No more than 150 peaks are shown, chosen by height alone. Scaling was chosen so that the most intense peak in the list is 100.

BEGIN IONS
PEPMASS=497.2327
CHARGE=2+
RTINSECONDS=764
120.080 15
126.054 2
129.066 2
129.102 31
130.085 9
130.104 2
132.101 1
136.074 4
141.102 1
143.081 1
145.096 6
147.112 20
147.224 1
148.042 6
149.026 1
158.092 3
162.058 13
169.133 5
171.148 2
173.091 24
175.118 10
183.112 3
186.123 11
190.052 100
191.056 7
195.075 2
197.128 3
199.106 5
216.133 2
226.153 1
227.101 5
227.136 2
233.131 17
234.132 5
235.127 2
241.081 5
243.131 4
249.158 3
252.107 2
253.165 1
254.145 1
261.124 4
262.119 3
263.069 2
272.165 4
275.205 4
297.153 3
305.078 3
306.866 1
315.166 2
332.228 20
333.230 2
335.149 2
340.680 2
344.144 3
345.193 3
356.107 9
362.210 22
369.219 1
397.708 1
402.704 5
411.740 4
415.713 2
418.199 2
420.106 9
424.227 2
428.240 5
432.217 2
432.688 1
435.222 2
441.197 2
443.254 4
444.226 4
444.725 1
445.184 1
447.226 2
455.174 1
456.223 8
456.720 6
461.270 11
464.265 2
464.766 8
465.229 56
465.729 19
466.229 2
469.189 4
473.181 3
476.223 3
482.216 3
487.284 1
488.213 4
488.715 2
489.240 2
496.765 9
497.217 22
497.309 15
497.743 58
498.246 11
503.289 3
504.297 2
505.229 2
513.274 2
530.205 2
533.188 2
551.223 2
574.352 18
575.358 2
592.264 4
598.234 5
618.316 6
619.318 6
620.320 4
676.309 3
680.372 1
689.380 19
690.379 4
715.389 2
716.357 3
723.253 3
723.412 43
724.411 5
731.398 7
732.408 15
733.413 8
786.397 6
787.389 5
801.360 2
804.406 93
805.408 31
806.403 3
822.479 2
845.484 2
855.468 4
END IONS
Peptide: [+42.0106]-M[+15.9949]DDLEGKK
Certainty: 99%
Modified residues: acetylation on the N-terminus and oxidation on M1 | Calculated mass: 992.4485 Da | Explained intensity: 52% | Bond coverage: 7 of 7 | Protein match: Methionine aminopeptidase (map-1, Q965Y1) | Location: 1-8 | Taxon: Caenorhabditis elegans | Observed mass: 992.451 Da
Marked peaks: y1-H2O = 129.102, y1-NH3 = 130.085, y1-H2O isotope = 130.104, y1 = 147.112, a1 = 162.058, internal GK = 186.123, b1 = 190.052, b1 isotope = 191.056, b2-CH4SO = 241.081, internal LE = 243.131, y2 = 275.205, internal EGK-H2O = 297.153, b2 = 305.078, internal EGK = 315.166, y3 = 332.228, y3 isotope = 333.230, internal DDL = 344.144, y6++ = 345.193, b3-CH4SO = 356.107, y7++ = 402.704, b3 = 420.106, y4-H2O = 443.254, y4 = 461.270, precursor-CH4SO++ = 465.229, precursor-CH4SO++ isotope = 465.729, precursor-CH4SO++ 2nd isotope = 466.229, b4-CH4SO = 469.189, b4 = 533.188, y5 = 574.352, y5 isotope = 575.358, b5-CH4SO = 598.234, y6 = 689.380, y6 isotope = 690.379, y7-H2O = 786.397, y7 = 804.406, y7 isotope = 805.408

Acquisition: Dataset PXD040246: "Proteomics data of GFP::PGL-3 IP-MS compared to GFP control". The sample was sourced from Caenorhabditis elegans. Immunoprecipitation-mass spectrometry was used to identify protein components of PGL granules in heat-stressed Caenorhabditis elegans embryos. GFP::PGL-3 was pulled down with GFP-Trap beads from extracts of embryos grown at 26 °C and compared with a GFP-only control pull-down. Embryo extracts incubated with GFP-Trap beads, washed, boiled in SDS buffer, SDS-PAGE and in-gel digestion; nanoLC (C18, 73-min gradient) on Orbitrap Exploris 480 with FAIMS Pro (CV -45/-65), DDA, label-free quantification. The sample: material: embryos; treatment: heat stress (26 °C); extract: GFP-Trap immunoprecipitation. Proteolysis: trypsin. Fragment spectra were generated by HCD and measured on Orbitrap Exploris 480.